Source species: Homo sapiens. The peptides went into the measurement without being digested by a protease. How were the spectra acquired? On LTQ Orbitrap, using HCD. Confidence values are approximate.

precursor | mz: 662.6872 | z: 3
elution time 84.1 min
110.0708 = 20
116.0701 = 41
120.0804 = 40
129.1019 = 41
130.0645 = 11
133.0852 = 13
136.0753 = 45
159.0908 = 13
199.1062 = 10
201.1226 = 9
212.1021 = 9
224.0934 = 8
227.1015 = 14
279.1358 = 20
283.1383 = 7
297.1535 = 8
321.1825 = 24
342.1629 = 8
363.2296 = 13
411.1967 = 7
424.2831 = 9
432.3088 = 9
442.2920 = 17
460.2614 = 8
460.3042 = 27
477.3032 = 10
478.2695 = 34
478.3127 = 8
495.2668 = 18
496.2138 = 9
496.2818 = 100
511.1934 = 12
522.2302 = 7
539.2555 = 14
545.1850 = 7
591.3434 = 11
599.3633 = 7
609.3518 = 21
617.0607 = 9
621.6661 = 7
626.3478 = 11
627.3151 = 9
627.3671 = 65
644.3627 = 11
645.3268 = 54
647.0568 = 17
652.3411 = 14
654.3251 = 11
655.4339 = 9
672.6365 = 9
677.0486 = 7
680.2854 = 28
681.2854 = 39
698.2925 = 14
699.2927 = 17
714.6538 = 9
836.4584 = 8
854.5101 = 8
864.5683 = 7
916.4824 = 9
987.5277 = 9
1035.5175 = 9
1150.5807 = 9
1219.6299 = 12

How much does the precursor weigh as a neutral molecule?
That works out to 1985.040 Da: (m/z − 1.00728) × 3.

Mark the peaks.
116.07 y1, 120.08 F immonium, 136.08 Y immonium, 212.10 b2, 227.10 y2-H2O, 283.14 b3, 297.15 internal PAQ, 342.16 y3, 411.20 b4, 522.23 b5-NH3, 539.26 b5, 652.34 b6, 836.46 b8, 916.48 y8, 987.53 y9, 1150.58 y10

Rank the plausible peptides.
NPAQQILAYAGFRLTPEP
Estimated probability: 0.99
Other candidates: none

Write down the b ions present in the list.
b2, b3, b4, b5, b6 and b8.

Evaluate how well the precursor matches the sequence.
The computed m/z is 662.6863; the error is therefore +1.4 ppm.

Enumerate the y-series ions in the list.
y1, y3, y8, y9 and y10.